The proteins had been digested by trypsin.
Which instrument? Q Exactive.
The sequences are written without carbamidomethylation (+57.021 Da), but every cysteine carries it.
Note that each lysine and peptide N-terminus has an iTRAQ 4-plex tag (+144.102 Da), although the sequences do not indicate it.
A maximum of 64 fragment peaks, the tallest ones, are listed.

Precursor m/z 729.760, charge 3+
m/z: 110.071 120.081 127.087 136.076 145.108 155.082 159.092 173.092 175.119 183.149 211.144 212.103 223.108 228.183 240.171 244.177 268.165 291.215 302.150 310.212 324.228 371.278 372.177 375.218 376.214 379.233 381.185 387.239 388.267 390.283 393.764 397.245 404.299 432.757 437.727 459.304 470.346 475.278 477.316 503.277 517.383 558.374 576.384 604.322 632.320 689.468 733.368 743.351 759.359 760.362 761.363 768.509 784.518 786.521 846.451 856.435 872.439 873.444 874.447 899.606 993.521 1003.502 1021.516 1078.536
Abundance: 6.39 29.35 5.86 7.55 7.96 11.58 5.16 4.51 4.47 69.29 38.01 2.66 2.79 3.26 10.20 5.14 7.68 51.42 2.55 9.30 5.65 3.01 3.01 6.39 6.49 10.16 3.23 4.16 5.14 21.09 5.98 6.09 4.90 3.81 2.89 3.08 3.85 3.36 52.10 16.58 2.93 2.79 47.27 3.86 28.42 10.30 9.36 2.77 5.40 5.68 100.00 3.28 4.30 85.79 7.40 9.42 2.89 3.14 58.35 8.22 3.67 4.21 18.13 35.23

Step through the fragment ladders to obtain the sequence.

Converting the precursor at m/z 729.760 (3+) to neutral mass gives 2186.258 Da.

Here is the y series, read from the C-terminus and starting from water plus a proton (19.018):
y1 291.215: +272.197 = K(+144.10)
y2 390.283: +99.068 = V
y3 477.316: +87.033 = S
y4 576.384: +99.068 = V
y5 689.468: +113.084 = L/I
y6 786.521: +97.053 = P
y7 899.606: +113.085 = L/I
The gap from the last y ion to the whole peptide (MH+) is 1287.66, which corresponds to an unresolved gap

b series, N-terminal end first, starting from the mass of a proton (1.007):
b1 244.177: +243.170 = V with the terminal +144.10
b2 375.218: +131.041 = M
b3 503.277: +128.059 = Q
b4 632.320: +129.043 = E
b5 761.363: +129.043 = E
b6 874.447: +113.084 = L/I
b7 1021.516: +147.069 = F
b8 1078.536: +57.020 = G

Given the precursor mass, the b ion at 1078.536 and the y ion at 899.606 break bonds that are 210.13 apart: maybe L/I + P; order not shown

Partial sequence: VMQEELFG<gap 210.13>LPLVSVK. I and L are not distinguished.

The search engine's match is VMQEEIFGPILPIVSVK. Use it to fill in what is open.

Gap 210.13 -> PI (210.137)
Total: 2186.263 Da calculated, 2186.258 Da from the precursor.

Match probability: 0.99
Assignments:
761.363,b5
786.521,y6
183.149,internal PI-CO
874.447,b6
477.316,y3
291.215,y1
576.384,y4
211.144,internal PI
1078.536,b8
120.081,F immonium
632.320,b4
390.283,y2
1021.516,b7
503.277,b3
155.082,internal GP
689.468,y5
856.435,b6-H2O
733.368,a5
310.212,internal PIV
899.606,y7
145.108,whole tag
268.165,internal GPI
846.451,a6
375.218,b2
397.245,internal PIVS
393.764,y6^2
127.087,internal GP-CO
324.228,internal PIL
244.177,b1
1003.502,b7-H2O
604.322,a4
993.521,a7
475.278,a3
768.509,y6-H2O
459.304,y3-H2O
372.177,internal EEI
558.374,y4-H2O
743.351,b5-H2O
302.150,internal FGP